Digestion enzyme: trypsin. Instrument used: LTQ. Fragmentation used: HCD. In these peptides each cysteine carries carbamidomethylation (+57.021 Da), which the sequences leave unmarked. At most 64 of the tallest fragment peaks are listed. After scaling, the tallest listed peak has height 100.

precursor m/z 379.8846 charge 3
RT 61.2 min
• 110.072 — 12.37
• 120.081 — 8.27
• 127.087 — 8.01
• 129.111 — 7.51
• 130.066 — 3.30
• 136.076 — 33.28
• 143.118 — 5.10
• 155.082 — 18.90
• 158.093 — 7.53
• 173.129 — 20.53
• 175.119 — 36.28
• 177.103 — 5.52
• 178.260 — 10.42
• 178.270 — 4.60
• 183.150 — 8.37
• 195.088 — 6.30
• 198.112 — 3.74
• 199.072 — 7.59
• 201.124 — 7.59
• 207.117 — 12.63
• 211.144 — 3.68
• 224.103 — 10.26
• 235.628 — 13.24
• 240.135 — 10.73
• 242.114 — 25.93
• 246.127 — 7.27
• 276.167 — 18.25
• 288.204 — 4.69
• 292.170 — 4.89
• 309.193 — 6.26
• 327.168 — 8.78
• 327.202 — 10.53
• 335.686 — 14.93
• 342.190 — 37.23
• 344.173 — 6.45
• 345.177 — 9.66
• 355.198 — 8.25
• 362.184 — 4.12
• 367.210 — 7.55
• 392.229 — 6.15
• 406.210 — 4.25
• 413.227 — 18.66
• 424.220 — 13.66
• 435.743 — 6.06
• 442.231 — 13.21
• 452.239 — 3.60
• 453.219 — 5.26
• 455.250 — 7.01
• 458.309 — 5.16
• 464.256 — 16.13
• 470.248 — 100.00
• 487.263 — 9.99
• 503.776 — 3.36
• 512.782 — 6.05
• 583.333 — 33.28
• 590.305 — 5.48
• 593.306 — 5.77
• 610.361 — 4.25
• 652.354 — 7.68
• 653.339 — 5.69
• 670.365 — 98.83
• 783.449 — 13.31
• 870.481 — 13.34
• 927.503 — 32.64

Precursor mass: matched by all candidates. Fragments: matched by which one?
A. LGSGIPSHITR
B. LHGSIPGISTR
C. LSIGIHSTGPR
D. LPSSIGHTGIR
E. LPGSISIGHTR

E. The b and y ions that match come to 3 for A, 3 for B, 3 for C, 8 for D and 19 for E.

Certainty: 0.99
Explained peaks:
y4	470.248
y6	670.365
y10+++	342.190
y1	175.119
y5	583.333
y9	927.503
int. PGS	242.114
int. SI-CO	173.129
int. PG	155.082
y3	413.227
y2	276.167
y9++	464.256
y6++	335.686
y8	870.481
y7	783.449
y4++	235.628
int. PGSIS	442.231
y3++	207.117
immonium H	110.072
a4	327.202
int. PGS-H2O	224.103
int. GSIS	345.177
a2	183.150
b4	355.198
int. PG-CO	127.087
y6-H2O	652.354
int. SI	201.124
y1-NH3	158.093
y9-H2O++	455.250
int. GH	195.088
y7++	392.229
y8++	435.743
y10++	512.782
y6-NH3	653.339
y4-NH3	453.219
y5++	292.170
y3-H2O++	198.112
b2	211.144
y4-H2O	452.239
y10-H2O++	503.776